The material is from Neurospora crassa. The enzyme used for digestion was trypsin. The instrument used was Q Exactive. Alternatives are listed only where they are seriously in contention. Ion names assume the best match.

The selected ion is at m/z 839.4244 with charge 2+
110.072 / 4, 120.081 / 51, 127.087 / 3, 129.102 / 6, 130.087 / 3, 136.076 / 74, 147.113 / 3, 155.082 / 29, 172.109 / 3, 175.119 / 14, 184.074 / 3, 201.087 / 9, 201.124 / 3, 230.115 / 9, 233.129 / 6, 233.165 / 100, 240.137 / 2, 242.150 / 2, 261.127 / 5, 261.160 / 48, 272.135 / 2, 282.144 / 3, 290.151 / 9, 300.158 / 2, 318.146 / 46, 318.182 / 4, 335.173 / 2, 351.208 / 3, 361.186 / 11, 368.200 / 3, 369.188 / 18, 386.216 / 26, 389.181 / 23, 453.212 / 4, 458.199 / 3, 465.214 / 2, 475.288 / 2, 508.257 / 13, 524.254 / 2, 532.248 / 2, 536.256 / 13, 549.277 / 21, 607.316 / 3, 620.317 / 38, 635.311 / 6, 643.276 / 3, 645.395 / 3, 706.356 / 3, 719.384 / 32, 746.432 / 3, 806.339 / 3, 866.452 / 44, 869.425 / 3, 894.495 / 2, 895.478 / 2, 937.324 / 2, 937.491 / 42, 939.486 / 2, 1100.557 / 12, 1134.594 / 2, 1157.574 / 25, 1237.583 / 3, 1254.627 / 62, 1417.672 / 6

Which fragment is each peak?
120.081 = imm F; 127.087 = internal PG-CO; 136.076 = imm Y; 155.082 = internal PG; 175.119 = y1; 233.165 = a2; 261.160 = b2; 272.135 = y2-NH3; 318.146 = internal YPG; 318.182 = internal AFV; 369.188 = y3-NH3; 386.216 = y3; 389.181 = internal PGYA; 532.248 = y4-NH3; 549.277 = y4; 620.317 = y5; 719.384 = y6; 866.452 = y7; 937.491 = y8; 1100.557 = y9; 1157.574 = y10; 1254.627 = y11

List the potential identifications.
FIYPGYAFVAYPNR, probability 99%

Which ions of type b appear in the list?
b2.